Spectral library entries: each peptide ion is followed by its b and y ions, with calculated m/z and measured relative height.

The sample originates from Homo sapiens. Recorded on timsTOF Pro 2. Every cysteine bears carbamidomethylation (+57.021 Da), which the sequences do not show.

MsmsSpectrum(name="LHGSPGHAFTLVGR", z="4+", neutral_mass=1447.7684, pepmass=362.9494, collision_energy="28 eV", mz=np.array([251.150, 331.209, 379.191, 395.204, 444.293, 549.278]), int=np.array([74, 100, 99, 31, 65, 59]), annotation=["b2", "y3", "b8^2+", "b4", "y4", "b6"])

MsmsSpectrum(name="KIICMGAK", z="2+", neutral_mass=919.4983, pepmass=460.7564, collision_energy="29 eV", mz=np.array([275.171, 406.212, 515.301, 566.242, 646.341, 679.327, 774.400, 792.411]), int=np.array([55, 19, 38, 67, 34, 100, 31, 91]), annotation=["y3", "y4", "b4", "y5", "b5", "y6", "b7", "y7"])

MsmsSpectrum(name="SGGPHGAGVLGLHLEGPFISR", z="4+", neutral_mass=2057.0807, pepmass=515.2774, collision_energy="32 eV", mz=np.array([262.151, 375.235, 493.215, 522.303, 528.285, 564.253, 570.799, 584.827, 613.338, 619.356, 621.274, 627.341, 669.880, 676.378, 691.862, 720.342, 720.373, 747.925, 805.420, 811.954, 833.426, 880.484, 890.448, 918.504, 1003.532, 1055.563, 1225.669]), int=np.array([68, 31, 21, 100, 34, 36, 42, 24, 41, 25, 64, 34, 11, 50, 30, 40, 46, 39, 49, 36, 26, 33, 17, 33, 36, 14, 14]), annotation=["y2", "y3", "b6", "y4", "y9^2+", "b7", "b13^2+", "y10^2+", "y11^2+", "y5", "b8", "b14^2+", "y12^2+", "y6", "b15^2+", "b9", "b16^2+", "y14^2+", "y7", "y16^2+", "b10", "y17^2+", "b11", "y8", "b12", "y9", "y11"])

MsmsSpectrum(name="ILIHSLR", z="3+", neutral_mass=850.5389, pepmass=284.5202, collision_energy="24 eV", mz=np.array([256.651, 288.203, 375.235, 512.294, 625.378]), int=np.array([100, 45, 54, 40, 51]), annotation=["y4^2+", "y2", "y3", "y4", "y5"])

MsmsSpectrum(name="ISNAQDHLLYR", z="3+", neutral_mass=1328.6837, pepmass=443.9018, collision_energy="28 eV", mz=np.array([451.266, 472.751, 564.350, 565.291, 608.807, 701.409, 766.348, 816.436, 944.495]), int=np.array([52, 84, 7, 100, 76, 41, 67, 42, 60]), annotation=["y3", "y7^2+", "y4", "y9^2+", "y10^2+", "y5", "b7", "y6", "y7"])

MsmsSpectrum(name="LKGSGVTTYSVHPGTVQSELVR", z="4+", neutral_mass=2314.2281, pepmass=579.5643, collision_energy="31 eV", mz=np.array([387.271, 516.314, 603.346, 643.377, 731.405, 744.425, 786.412, 792.923, 830.473, 836.936, 887.460, 900.468, 907.488, 1085.595, 1230.648]), int=np.array([85, 57, 88, 50, 29, 56, 100, 52, 53, 69, 75, 51, 69, 53, 27]), annotation=["y3", "y4", "y5", "b7", "y6", "b8", "y14^2+", "b16^2+", "y7", "y15^2+", "y16^2+", "b18^2+", "b9", "y10", "b12"])

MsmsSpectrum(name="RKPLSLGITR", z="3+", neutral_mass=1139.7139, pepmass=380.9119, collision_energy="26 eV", mz=np.array([276.167, 285.203, 291.690, 348.232, 389.251, 446.272, 495.340, 559.356, 582.372, 646.388, 695.456, 752.478, 759.472, 856.525, 865.562]), int=np.array([18, 13, 20, 2, 5, 100, 19, 23, 24, 39, 19, 9, 13, 14, 14]), annotation=["y2", "b2", "b5^2+", "b6^2+", "y3", "y4", "b4", "y5", "b5", "y6", "b6", "b7", "y7", "y8", "b8"])

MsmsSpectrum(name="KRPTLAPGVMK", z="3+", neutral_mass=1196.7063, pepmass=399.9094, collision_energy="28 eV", mz=np.array([278.153, 434.243, 460.787, 483.304, 531.296, 596.388, 602.333, 667.425, 715.417, 821.499]), int=np.array([6, 65, 100, 69, 52, 44, 31, 74, 40, 29]), annotation=["y2", "y4", "b9^2+", "b4", "y5", "b5", "y6", "b6", "y7", "b8"])

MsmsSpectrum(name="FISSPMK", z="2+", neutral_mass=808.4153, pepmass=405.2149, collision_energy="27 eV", mz=np.array([261.160, 278.153, 375.206, 435.224, 662.354]), int=np.array([10, 22, 31, 11, 100]), annotation=["b2", "y2", "y3", "b4", "y6"])

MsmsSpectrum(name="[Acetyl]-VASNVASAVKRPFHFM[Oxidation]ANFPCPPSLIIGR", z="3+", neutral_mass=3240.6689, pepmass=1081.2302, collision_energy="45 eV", mz=np.array([628.845, 685.866, 794.902, 827.447, 936.483, 936.966, 1370.725, 1449.233, 1653.886]), int=np.array([4, 50, 58, 45, 33, 100, 24, 31, 14]), annotation=["y11^2+", "y12^2+", "y14^2+", "b15^2+", "b17^2+", "y16^2+", "y12", "b26^2+", "b15"])

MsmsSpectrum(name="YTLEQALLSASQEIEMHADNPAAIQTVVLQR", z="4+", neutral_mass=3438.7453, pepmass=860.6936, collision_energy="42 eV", mz=np.array([378.202, 416.262, 507.245, 515.330, 614.398, 635.304, 655.383, 706.341, 715.446, 819.425, 843.505, 932.509, 956.589, 1003.528, 1008.491, 1019.541, 1027.626, 1090.578, 1123.026, 1177.610, 1207.071, 1242.589, 1254.629]), int=np.array([25, 29, 27, 33, 100, 39, 22, 38, 44, 34, 54, 31, 24, 55, 57, 26, 5, 22, 43, 48, 25, 42, 31]), annotation=["b3", "y3", "b4", "y4", "y5", "b5", "y12^2+", "b6", "y6", "b7", "y7", "b8", "y8", "y18^2+", "b18^2+", "b9", "y9", "b10", "b20^2+", "b11", "b22^2+", "b23^2+", "y23^2+"])